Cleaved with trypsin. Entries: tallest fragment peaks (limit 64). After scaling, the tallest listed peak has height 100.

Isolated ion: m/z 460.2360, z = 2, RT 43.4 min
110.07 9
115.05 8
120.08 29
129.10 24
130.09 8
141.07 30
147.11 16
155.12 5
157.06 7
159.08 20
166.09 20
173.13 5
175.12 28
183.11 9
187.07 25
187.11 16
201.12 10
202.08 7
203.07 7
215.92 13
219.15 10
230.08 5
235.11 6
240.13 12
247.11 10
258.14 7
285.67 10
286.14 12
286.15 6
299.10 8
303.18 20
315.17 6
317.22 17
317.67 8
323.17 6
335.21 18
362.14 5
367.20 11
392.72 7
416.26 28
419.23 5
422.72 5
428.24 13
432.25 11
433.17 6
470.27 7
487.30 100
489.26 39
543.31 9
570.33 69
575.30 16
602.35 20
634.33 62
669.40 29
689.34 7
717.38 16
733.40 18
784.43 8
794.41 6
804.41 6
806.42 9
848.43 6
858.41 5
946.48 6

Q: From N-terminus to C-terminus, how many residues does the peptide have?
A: 8 residues in total.

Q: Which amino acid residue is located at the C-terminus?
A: Arginine, i.e. R.

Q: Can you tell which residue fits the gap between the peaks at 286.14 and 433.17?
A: Measured gap 147.03 versus residue mass 147.04: a match to methionine (M) with oxidation.

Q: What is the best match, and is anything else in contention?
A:
#1 ADVM[Oxidation]ALQR (99%)

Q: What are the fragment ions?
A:
y4	487.30
y5-CH4SO	570.33
y5	634.33
y6-CH4SO	669.40
y3	416.26
y1	175.12
b2	187.07
y2	303.18
a2	159.08
y6	733.40
y6-CH4SO^2	335.21
precursor-CH4SO^2	428.24
b3	286.14
y6^2	367.20
y5-CH4SO^2	285.67
y5^2	317.67
y7-CH4SO	784.43
a3	258.14
y4-NH3	470.27
b4	433.17
y7	848.43
y2-NH3	286.15
int. DVM[Oxidation]	362.14

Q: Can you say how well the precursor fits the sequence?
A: The expected m/z is 460.2369, making the error -2.0 ppm.

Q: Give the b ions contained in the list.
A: b2, b3 and b4.

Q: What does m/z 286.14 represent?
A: m/z 286.14 represents b3, namely the first 3 residues (ADV), charge 1+.

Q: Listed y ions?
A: y1, y2, y3, y4, y5, y6 and y7.